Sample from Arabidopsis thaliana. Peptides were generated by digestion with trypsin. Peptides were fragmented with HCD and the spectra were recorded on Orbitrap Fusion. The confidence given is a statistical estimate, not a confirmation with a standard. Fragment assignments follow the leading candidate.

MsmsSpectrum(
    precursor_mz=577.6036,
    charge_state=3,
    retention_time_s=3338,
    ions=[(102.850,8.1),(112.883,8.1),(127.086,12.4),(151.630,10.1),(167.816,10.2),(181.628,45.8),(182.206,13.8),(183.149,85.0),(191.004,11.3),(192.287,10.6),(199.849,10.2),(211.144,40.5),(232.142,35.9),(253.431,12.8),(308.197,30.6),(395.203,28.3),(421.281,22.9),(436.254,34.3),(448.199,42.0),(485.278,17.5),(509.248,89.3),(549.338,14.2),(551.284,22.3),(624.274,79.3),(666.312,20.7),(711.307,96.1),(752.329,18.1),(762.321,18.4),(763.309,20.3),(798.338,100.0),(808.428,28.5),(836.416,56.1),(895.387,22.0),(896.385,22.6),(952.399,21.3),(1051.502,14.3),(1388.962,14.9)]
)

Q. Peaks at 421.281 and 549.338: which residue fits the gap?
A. A gap of 128.057 fits glutamine (Q), residue mass 128.059.

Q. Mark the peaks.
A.
ion	m/z
y2	232.142
y3	395.203
y4	509.248
y5	624.274
y6	711.307
y7	798.338
y8	895.387
y8(2+)	448.199
b2	211.144
b3	308.197
b4	421.281
b5	549.338
b8	836.416
y14-17(2+)	752.329
a2	183.149
internal PPLQ	436.254
internal PPLQD	551.284
internal PPLQDD	666.312
y8 M+1	896.385

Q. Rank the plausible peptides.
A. LPPLQDDGPSSDNYGR, very high

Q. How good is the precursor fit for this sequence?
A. The calculated m/z equals 577.6042; accordingly, the error equals -1.0 ppm.